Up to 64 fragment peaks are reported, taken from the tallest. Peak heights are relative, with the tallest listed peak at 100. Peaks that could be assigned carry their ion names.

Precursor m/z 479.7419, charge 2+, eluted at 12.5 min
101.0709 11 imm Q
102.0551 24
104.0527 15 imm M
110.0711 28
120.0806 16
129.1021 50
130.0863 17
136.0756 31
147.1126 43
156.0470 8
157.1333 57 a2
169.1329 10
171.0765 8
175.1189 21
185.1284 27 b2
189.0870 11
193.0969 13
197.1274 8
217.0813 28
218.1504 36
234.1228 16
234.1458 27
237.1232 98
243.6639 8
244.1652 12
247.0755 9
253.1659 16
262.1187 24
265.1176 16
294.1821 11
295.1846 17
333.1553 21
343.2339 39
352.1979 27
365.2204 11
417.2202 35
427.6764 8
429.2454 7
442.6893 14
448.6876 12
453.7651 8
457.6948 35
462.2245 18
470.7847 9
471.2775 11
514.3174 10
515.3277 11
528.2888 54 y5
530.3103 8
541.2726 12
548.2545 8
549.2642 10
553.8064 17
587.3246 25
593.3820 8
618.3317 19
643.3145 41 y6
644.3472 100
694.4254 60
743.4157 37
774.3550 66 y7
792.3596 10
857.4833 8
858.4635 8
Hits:
1. AIMDGPARQ | 0.90
PTMs: none; Theoretical neutral mass: 957.4702 Da; Precursor error: -1.0 ppm; Explained intensity: 18%; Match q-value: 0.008; Protein match: RND efflux system, outer membrane lipoprotein, NodT family (Amuc_2043, B2UP82); Organism: Akkermansia muciniphila

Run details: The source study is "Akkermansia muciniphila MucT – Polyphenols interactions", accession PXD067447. The specimen is from Akkermansia muciniphila ATCC BAA-835. Digestion was done with trypsin. Instrument: Orbitrap Exploris 480 (fragmentation by HCD).